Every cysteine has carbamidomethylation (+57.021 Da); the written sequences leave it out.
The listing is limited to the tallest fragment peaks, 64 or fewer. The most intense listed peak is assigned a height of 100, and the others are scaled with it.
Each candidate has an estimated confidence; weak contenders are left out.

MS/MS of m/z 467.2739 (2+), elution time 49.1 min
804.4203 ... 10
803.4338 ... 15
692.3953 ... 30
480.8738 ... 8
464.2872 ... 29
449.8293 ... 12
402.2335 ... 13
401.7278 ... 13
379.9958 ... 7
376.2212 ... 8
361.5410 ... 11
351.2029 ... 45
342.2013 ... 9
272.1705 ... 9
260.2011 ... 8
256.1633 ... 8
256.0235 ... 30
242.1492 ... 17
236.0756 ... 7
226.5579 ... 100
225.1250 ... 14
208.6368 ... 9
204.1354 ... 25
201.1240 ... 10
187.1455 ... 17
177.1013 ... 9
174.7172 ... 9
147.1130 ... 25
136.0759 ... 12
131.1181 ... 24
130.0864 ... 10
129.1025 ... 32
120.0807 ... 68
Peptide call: LQEVLFGK (prob. 0.99)
Calculated mass: 932.5331 Da
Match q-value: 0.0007
Precursor neutral mass: 932.533 Da
Residues whose order the peaks leave open: L1-Q2, E3-V4
Identified fragments: y1+ (147.1130), y2+ (204.1354), y3+ (351.2029), y4+ (464.2872), y6+ (692.3953), b2+ (242.1492), y1-H2O+ (129.1025), y1-NH3+ (130.0864), y7-NH3+ (803.4338), y7-H2O++ (401.7278), b2-NH3+ (225.1250), int. EVL (342.2013), imm(F) (120.0807), y7-H2O++ 13C (402.2335)

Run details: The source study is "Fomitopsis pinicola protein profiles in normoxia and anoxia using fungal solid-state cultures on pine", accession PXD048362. This sample is of Fomitopsis pinicola origin. The peptides come from proteins digested with trypsin. MS used: Orbitrap Exploris 480.